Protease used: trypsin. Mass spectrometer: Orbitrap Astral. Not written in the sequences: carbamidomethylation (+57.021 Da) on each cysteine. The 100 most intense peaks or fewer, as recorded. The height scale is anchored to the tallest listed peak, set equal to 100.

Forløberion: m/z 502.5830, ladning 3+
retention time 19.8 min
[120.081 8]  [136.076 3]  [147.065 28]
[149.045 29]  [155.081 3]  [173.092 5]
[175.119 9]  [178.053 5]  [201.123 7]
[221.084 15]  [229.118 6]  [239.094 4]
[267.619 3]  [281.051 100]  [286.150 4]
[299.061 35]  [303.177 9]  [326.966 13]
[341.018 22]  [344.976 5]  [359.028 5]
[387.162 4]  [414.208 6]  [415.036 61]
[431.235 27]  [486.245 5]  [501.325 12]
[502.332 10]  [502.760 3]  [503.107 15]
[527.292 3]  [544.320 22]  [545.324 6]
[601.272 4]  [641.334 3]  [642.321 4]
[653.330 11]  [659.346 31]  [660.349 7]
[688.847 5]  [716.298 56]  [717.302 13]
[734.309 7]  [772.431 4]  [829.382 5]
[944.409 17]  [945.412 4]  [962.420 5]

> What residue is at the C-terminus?
R (arginine).

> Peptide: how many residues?
It has 12 residues.

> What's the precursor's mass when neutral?
1504.727 Da, i.e. (m/z − 1.00728) × 3.

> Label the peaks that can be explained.
| m/z | ion |
|---|---|
| 120.08 | immonium F |
| 173.09 | a2 |
| 175.12 | y1 |
| 201.12 | internal DI-CO |
| 229.12 | internal DI |
| 286.15 | y2-NH3 |
| 303.18 | y2 |
| 387.16 | internal RDD |
| 414.21 | y3-NH3 |
| 431.24 | y3 |
| 486.25 | b4-H2O |
| 527.29 | y4-NH3 |
| 544.32 | y4 |
| 545.32 | y4 M+1 |
| 601.27 | b5-H2O |
| 641.33 | y5-H2O |
| 642.32 | y5-NH3 |
| 653.33 | y10^2+ |
| 659.35 | y5 |
| 660.35 | y5 M+1 |
| 688.85 | y11^2+ |
| 716.30 | b6-H2O |
| 717.30 | b6-H2O M+1 |
| 734.31 | b6 |
| 772.43 | y6 |
| 829.38 | b7-H2O |
| 944.41 | b8-H2O |
| 945.41 | b8-H2O M+1 |
| 962.42 | b8 |

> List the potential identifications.
EAFRDDIDLQQR
Assignment confidence: 99%

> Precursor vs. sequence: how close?
The calculated value is m/z 502.5829, and the resulting error is +0.1 ppm.